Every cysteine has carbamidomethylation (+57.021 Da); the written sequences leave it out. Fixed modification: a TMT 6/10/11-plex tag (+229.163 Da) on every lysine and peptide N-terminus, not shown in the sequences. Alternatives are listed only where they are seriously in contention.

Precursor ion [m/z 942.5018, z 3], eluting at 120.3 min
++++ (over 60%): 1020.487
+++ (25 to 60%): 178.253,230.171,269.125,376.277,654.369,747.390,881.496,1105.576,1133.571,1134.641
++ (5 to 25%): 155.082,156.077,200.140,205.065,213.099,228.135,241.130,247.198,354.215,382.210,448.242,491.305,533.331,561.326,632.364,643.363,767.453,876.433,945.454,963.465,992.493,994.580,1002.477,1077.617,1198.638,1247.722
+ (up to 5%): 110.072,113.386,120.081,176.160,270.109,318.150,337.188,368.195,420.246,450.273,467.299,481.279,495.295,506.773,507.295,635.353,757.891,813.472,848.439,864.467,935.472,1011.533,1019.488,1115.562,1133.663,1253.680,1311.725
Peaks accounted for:
ion	m/z
y1	376.277
y2	491.305
y3	654.369
y4	767.453
y5	881.496
y6	994.580
y8	1198.638
y9	1311.725
b1	448.242
b2	561.326
b3	632.364
b4	747.390
b5	876.433
b6	963.465
b7	1020.487
b8	1133.571
y5-NH3	864.467
y7-CH4SO	1077.617
y8-CH4SO	1134.641
y9-CH4SO	1247.722
b6-H2O	945.454
b7-H2O	1002.477
b8-H2O	1115.562
a1	420.246
a2	533.331
a5	848.439
a6	935.472
a7	992.493
a8	1105.576
internal PG	155.082
internal NI-CO	200.140
internal GM(ox)	205.065
internal NI	228.135
internal PGN	269.125
internal IGM(ox)	318.150
internal IPGN	382.210
internal PGNII	495.295
tag ion	230.171
Interpretation: W(diox)IADESGIPGNIIGM(ox)INIYDK (high, 90%)
Modified residues: dioxidation on W1 and oxidation on M15; Chemical formula: C121[13C]8H203N27[15N]2O39S; Calculated monoisotopic mass: 2824.4723 Da; Mass error: +4.0 ppm; Share of listed intensity explained: 81%; Source protein: ATP-dependent RNA helicase CshA (Dhaf_3118, B8G080); Species: Desulfitobacterium hafniense; Measured neutral mass: 2824.484 Da; Stretches of unproven order: P9-I12, G14-M15

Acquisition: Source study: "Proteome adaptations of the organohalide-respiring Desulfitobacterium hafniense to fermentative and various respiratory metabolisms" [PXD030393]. Derived from Desulfitobacterium hafniense DCB-2. Sample details: strain: DCB-2; material: cells; extract: OFF-Gel peptide fraction; fraction: 01. Enzyme used for proteolysis: trypsin. The instrument was Orbitrap Fusion Lumos, and the fragmentation method was HCD.